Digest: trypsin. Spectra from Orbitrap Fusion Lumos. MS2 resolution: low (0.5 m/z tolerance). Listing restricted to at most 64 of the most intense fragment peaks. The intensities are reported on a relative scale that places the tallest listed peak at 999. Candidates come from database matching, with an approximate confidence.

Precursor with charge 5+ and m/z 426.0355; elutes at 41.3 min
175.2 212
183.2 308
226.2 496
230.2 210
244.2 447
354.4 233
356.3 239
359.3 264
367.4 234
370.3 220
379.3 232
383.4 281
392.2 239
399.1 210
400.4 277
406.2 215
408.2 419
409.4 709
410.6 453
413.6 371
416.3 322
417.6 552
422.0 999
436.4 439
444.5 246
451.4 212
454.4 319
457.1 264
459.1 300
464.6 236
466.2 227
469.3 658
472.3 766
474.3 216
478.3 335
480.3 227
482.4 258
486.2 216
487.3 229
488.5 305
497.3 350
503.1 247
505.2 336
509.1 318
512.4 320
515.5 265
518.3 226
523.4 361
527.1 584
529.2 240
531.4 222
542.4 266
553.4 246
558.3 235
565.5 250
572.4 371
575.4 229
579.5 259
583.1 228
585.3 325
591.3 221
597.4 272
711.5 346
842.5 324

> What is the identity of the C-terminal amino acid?
K = lysine.

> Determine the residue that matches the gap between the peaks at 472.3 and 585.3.
The two peaks differ by 113.0; this matches leucine or isoleucine (L/I), residue mass 113.1.

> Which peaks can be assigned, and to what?
226.2: y2-H2O, 230.2: b2, 244.2: y2, 356.3: y6(2+), 359.3: b3, 469.3: y4, 472.3: b4, 478.3: y8(2+), 527.1: y9(2+), 585.3: b5, 597.4: y5, 711.5: y6, 842.5: y7

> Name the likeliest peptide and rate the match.
TKELINTC[Carbamidomethyl]NPIMNKPKPK, 99%

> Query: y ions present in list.
y2, y4, y5, y6, y7, y8 and y9.